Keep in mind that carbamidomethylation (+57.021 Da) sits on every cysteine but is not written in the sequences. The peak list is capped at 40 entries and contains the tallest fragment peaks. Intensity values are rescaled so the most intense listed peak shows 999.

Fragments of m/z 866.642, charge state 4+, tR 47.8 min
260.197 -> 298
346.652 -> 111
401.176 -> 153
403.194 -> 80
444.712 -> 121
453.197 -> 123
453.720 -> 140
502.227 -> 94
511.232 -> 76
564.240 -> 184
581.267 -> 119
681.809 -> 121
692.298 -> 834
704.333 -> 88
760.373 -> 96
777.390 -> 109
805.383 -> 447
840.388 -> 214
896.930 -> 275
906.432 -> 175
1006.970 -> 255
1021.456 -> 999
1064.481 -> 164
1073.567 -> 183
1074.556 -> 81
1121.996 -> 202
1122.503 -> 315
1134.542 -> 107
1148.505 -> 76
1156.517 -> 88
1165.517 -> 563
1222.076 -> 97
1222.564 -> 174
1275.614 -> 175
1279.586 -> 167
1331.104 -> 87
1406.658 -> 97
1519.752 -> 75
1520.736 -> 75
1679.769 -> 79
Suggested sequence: REDYQLTDISDDGYLCLMSDNGELREDLK
Match probability: 0.90
Calculated mass: 3462.5555 Da | Cleavages seen: 17 of 28 | Neutral mass: 3462.539 Da | Order not fixed by the main ion series: R1-D3, G13-Y14, S19-D20, N21-D27, L28-K29
Annotation: {"260.197": "y2+", "1073.567": "y9+", "1275.614": "y11+", "1406.658": "y12+", "1519.752": "y13+", "760.373": "y13++", "1679.769": "y14+", "840.388": "y14++", "896.930": "y15++", "1006.970": "y17++", "1064.481": "y18++", "1121.996": "y19++", "1165.517": "y20++", "401.176": "b3+", "564.240": "b4+", "692.298": "b5+", "346.652": "b5++", "805.383": "b6+", "403.194": "b6++", "906.432": "b7+", "453.720": "b7++", "1021.456": "b8+", "511.232": "b8++", "1134.542": "b9+", "1156.517": "y20-H2O++", "444.712": "b7-H2O++", "502.227": "b8-H2O++", "777.390": "a6+", "1122.503": "y19++ 13C"}

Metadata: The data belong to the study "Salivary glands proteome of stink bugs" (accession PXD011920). Conditions of this sample: material: salivary glands (mature females); extract: soluble protein, trypsin digest. Proteolysis was carried out with trypsin. The peptides were measured on Q Exactive Plus.